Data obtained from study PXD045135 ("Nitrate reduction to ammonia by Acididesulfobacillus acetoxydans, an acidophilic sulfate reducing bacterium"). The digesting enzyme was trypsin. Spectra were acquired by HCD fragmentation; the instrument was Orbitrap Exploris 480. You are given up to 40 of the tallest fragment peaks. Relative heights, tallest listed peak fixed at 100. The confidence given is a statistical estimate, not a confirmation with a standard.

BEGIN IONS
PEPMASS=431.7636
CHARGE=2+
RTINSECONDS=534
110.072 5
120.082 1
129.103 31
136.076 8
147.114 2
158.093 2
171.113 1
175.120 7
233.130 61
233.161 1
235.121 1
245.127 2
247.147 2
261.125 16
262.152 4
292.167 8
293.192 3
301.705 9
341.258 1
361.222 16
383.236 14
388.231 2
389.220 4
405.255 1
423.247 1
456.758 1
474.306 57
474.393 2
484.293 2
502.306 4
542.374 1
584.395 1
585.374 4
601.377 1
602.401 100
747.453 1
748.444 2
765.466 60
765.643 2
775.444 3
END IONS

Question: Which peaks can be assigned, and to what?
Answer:
ion	m/z
y1 +R	175.120
y2 +S	262.152
y3 +V	361.222
y4 +L	474.306
y5 +K	602.401
y5^2	301.705
y6 +Y	765.466
y6^2	383.236
b2 +PY	261.125
b3 +K	389.220
b4 +L	502.306
b5 +V	601.377
y1-NH3	158.093
y2-NH3	245.127
y5-H2O	584.395
y5-NH3	585.374
y5-NH3^2	293.192
y6-H2O	747.453
y6-NH3	748.444
b4-H2O	484.293
a2	233.130
p-NH3^2	423.247
int YK	292.167
int KLV	341.258
int YKL	405.255
imm. Y	136.076

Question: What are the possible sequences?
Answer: PYKLVSR [near certain, 99%]

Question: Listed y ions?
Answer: y1, y2, y3, y4, y5 and y6.